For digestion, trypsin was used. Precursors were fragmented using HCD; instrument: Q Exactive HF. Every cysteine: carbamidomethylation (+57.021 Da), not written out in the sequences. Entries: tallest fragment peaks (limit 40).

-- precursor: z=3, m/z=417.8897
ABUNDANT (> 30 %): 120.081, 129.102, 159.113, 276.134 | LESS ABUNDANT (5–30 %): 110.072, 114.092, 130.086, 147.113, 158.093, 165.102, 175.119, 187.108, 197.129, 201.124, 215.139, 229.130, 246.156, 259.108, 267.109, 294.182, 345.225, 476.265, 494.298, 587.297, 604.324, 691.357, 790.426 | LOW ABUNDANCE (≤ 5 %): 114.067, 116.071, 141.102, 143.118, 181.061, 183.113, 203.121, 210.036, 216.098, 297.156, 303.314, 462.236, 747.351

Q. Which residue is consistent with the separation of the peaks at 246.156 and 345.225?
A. Observed difference: 99.069. Matching residue: valine (V). Residue mass: 99.068.

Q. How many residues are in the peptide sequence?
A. A total of 11 residues.

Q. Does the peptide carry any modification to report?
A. None.

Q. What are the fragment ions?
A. 120.081 (immonium F) | 158.093 (y1-17) | 159.113 (a2) | 175.119 (y1) | 187.108 (b2) | 216.098 (internal SQ) | 229.130 (y2-17) | 246.156 (y2) | 276.134 (internal FQ) | 345.225 (y3) | 462.236 (b4) | 476.265 (y4) | 587.297 (y5-17) | 604.324 (y5) | 691.357 (y6) | 790.426 (y7)

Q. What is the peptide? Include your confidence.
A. SVFQVSQMVAR
Certainty: 99%

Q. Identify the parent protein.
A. Carbonyl reductase [NADPH] 2 (Cbr2, P08074), residues 110 to 120.

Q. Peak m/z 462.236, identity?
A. m/z 462.236 corresponds to b4, i.e. the first 4 residues (SVFQ), charge 1+.

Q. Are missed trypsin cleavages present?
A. No, none.